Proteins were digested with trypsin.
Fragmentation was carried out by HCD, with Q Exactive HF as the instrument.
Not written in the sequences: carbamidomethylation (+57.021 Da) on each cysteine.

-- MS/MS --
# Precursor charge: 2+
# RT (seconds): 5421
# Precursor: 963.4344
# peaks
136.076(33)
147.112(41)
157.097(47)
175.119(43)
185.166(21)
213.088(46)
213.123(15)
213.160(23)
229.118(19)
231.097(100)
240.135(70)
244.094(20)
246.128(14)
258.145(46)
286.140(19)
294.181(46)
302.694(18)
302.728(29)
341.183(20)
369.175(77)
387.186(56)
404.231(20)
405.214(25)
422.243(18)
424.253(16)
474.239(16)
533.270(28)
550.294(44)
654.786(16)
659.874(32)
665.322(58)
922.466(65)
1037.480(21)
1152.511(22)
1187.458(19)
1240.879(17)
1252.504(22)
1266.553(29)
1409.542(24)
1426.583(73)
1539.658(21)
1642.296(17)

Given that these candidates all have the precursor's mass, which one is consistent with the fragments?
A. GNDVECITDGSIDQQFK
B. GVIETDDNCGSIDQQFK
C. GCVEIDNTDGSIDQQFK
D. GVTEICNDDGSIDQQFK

Pick D, GVTEICNDDGSIDQQFK.

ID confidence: 0.99
Identified fragments:
y1: 147.112
b2: 157.097
internal TE-H2O: 213.088
internal ID: 229.118
internal TE: 231.097
b3-H2O: 240.135
internal DQ: 244.094
b3: 258.145
y2: 294.181
b4-H2O: 369.175
b4: 387.186
y3-H2O: 404.231
y3-NH3: 405.214
y3: 422.243
y4-NH3: 533.270
y4: 550.294
y5: 665.322
y8: 922.466
y9: 1037.480
y10: 1152.511
y11: 1266.553
y12-NH3: 1409.542
y12: 1426.583
y13: 1539.658